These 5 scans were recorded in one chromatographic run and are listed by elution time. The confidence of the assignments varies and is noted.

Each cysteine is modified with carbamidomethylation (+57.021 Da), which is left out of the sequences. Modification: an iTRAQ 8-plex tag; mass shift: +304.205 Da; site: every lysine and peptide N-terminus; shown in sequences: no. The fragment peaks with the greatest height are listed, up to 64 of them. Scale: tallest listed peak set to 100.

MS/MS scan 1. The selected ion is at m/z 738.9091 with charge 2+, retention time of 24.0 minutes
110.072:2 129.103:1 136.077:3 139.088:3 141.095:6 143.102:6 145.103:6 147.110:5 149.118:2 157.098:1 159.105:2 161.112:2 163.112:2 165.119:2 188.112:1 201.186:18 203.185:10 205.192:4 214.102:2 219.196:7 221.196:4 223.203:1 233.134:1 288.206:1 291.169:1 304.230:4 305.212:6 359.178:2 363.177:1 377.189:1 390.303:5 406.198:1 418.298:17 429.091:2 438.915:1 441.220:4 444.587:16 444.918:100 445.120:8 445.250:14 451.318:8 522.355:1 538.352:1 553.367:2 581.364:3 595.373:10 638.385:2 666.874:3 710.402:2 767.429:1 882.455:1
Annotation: 136.077 [Y immonium], 305.212 [intact tag], 390.303 [a1], 418.298 [b1], 451.318 [y1], 538.352 [y2], 553.367 [a2], 581.364 [b2], 595.373 [y3], 638.385 [b3], 710.402 [y4], 767.429 [b4], 882.455 [b5]
Rank 1: IYGEN[Deamidated]GSK
Certainty: 0.99
Alternatives: none found
Molecular formula: C51[13C]14H105N15[15N]2O21 | Intensity explained: 20% | Backbone bonds with an ion: 7 of 7 | Residues whose order the peaks leave open: none

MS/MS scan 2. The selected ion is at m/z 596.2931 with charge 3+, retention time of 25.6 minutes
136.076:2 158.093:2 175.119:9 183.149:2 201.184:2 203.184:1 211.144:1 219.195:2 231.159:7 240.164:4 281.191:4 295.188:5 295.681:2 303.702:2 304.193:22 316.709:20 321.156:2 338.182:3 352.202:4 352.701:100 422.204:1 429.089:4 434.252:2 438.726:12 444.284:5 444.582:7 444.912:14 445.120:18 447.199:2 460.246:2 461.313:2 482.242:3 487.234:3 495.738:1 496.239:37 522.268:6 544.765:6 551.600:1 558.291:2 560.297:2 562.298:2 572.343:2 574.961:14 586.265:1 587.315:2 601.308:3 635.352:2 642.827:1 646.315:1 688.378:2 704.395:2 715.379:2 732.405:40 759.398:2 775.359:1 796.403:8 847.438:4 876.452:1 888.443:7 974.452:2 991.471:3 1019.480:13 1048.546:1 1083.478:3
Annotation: 136.076 [Y immonium], 158.093 [y1-NH3], 175.119 [y1], 183.149 [int. PL-CO], 211.144 [int. PL], 231.159 [b1 2+], 295.188 [b2 2+], 321.156 [y2-NH3], 338.182 [y2], 352.701 [b3 2+], 422.204 [y3-NH3], 438.726 [b5 2+], 461.313 [b1], 487.234 [b6-H2O 2+], 496.239 [b6 2+], 522.268 [y4-CH4SO], 544.765 [b7 2+], 572.343 [b2-NH3], 574.961 [parent-CH4SO 3+], 586.265 [y4], 601.308 [b8 2+], 635.352 [y5-CH4SO], 704.395 [b3], 732.405 [y6-CH4SO], 796.403 [y6], 847.438 [y7-CH4SO], 876.452 [b5], 974.452 [b6-NH3], 991.471 [b6], 1019.480 [y9-CH4SO], 1083.478 [y9]
Rank 1: RQN[Deamidated]GDDPLM[Oxidation]TYR
Certainty: 0.99
Alternatives: none found
Molecular formula: C67[13C]7H119N22[15N]O26S | Intensity explained: 67% | Backbone bonds with an ion: 9 of 11 | Residues whose order the peaks leave open: G4-D5, M9-T10

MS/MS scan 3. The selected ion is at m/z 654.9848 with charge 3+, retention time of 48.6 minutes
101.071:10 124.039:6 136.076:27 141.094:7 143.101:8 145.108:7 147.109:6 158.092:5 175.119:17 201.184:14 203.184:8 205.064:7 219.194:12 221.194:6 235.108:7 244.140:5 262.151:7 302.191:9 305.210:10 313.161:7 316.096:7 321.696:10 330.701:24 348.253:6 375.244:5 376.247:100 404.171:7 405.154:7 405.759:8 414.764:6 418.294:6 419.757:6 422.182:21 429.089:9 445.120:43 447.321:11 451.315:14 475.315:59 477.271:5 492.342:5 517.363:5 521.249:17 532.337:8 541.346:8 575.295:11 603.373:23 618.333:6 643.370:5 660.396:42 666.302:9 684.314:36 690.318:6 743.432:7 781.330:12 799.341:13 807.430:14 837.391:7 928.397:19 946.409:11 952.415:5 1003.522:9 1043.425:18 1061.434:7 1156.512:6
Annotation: no assignments
Rank 1: no confident match

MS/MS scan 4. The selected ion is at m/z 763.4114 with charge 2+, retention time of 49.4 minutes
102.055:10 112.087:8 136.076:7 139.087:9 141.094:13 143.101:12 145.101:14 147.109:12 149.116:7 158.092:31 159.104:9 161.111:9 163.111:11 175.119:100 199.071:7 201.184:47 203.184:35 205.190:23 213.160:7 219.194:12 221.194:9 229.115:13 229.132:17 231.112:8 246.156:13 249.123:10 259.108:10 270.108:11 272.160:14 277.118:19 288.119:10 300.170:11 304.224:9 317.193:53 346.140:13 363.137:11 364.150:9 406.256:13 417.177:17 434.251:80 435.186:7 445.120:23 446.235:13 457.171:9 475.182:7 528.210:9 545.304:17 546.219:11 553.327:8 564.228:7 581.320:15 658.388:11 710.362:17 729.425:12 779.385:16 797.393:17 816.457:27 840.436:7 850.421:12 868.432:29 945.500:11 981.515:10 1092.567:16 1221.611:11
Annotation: 102.055 [E immonium], 112.087 [R-NH3 immonium], 158.092 [y1-NH3], 175.119 [y1], 213.160 [int. IV], 229.115 [int. VE], 229.132 [y2-NH3], 246.156 [y2], 249.123 [int. FE-CO], 259.108 [int. FE-H2O], 270.108 [int. ESA-H2O], 272.160 [int. SAI], 277.118 [int. FE], 288.119 [int. ESA], 300.170 [y3-NH3], 317.193 [y3], 346.140 [int. FES-H2O], 364.150 [int. FES], 406.256 [a1], 434.251 [b1], 435.186 [int. FESA], 446.235 [y4], 545.304 [y5], 553.327 [a2], 581.320 [b2], 658.388 [y6], 710.362 [b3], 729.425 [y7], 779.385 [b4-H2O], 797.393 [b4], 816.457 [y8], 840.436 [a5], 850.421 [b5-H2O], 868.432 [b5], 945.500 [y9], 981.515 [b6], 1092.567 [y10]
Rank 1: EFESAIVEAAR
Certainty: 0.99
Alternatives: none found
Molecular formula: C60[13C]7H108N17[15N]O22 | Intensity explained: 66% | Backbone bonds with an ion: 10 of 10 | Residues whose order the peaks leave open: none

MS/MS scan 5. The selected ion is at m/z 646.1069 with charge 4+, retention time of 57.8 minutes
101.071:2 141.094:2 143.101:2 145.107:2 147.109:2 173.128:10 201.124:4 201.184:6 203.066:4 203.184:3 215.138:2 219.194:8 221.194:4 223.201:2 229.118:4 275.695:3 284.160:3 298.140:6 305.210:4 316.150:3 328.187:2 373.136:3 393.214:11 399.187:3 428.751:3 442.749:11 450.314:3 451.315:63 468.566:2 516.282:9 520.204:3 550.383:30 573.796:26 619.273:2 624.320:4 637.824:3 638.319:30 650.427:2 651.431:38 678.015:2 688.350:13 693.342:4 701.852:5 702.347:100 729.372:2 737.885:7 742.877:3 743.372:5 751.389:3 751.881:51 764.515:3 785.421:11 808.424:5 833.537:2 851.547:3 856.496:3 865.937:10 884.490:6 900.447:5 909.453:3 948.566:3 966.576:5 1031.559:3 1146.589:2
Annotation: 101.071 [Q immonium], 173.128 [int. SL-CO], 201.124 [int. SL], 203.066 [int. DS], 215.138 [int. LT], 229.118 [int. ID], 275.695 [y2 2+], 298.140 [int. IDS-H2O], 305.210 [intact tag], 316.150 [int. IDS], 328.187 [int. VID], 373.136 [int. DEQ], 393.214 [b4 2+], 442.749 [b5 2+], 451.315 [y1], 516.282 [b6 2+], 520.204 [int. FDEQ], 550.383 [y2], 573.796 [b7 2+], 638.319 [b8 2+], 651.431 [y3], 693.342 [b9-H2O 2+], 702.347 [b9 2+], 742.877 [b10-H2O 2+], 743.372 [b10-NH3 2+], 751.881 [b10 2+], 764.515 [y4], 785.421 [b4], 808.424 [b11 2+], 833.537 [y5-H2O], 851.547 [y5], 856.496 [a5], 865.937 [b12 2+], 884.490 [b5], 900.447 [b13-H2O 2+], 909.453 [b13 2+], 948.566 [y6-H2O], 966.576 [y6], 1031.559 [b6], 1146.589 [b7]
Rank 1: FVD[Dehydrated]HVFDEQVIDSLTVK
Certainty: 0.85
Alternatives: none found
Molecular formula: C105[13C]14H185N27[15N]2O34 | Intensity explained: 85% | Backbone bonds with an ion: 13 of 16 | Residues whose order the peaks leave open: F1-H4

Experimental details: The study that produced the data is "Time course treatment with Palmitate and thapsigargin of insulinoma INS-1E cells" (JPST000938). Biological source: Rattus rattus. Sample conditions: material: INS-1E insulinoma cells; strain: INS-1E. Cleaved with trypsin. Recorded with HCD fragmentation (instrument: LTQ Orbitrap Velos).